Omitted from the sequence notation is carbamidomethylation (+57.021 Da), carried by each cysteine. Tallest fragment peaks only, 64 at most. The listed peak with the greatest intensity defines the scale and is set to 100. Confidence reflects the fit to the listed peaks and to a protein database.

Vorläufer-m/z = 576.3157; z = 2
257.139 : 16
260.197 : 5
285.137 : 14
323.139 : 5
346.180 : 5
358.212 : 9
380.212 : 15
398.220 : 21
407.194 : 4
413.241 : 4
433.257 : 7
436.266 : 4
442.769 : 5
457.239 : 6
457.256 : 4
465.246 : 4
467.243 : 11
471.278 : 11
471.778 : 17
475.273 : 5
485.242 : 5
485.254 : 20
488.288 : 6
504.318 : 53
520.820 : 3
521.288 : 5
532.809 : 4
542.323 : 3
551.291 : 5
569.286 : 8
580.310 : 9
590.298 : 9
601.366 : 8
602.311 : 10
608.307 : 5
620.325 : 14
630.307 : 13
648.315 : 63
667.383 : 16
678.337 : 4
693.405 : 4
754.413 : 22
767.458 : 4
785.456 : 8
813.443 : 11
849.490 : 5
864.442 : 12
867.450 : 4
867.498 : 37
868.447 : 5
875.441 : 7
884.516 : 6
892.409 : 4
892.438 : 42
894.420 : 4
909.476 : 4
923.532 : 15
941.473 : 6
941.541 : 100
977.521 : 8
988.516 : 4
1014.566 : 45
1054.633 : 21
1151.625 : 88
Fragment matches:
| m/z | ion |
|---|---|
| 1151.625 | precursor |
| 648.315 | b5 |
| 504.318 | y4 |
| 1014.566 | y8 |
| 892.438 | b7 |
| 867.498 | y7 |
| 754.413 | y6 |
| 398.220 | b3 |
| 485.254 | b4 |
| 667.383 | y5 |
| 257.139 | a2 |
| 380.212 | b3-H2O |
| 620.325 | a5 |
| 285.137 | b2 |
| 630.307 | b5-H2O |
| 864.442 | a7 |
| 467.243 | b4-H2O |
| 358.212 | internal PFL |
| 849.490 | y7-H2O |
| 260.197 | y2 |
| 457.256 | a4 |
Peptide matches:
1) HFLSYPFLK: 0.99
Modifications: none; Chemical formula: C59H82N12O12; Mass error: -0.6 ppm

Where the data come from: The sample was obtained from Adineta vaga. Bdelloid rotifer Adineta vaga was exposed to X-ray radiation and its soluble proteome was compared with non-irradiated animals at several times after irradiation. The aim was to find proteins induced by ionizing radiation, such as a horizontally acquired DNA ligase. Conditions of this sample: material: whole animal soluble protein extract. Digest: trypsin. Spectrometer: timsTOF Pro.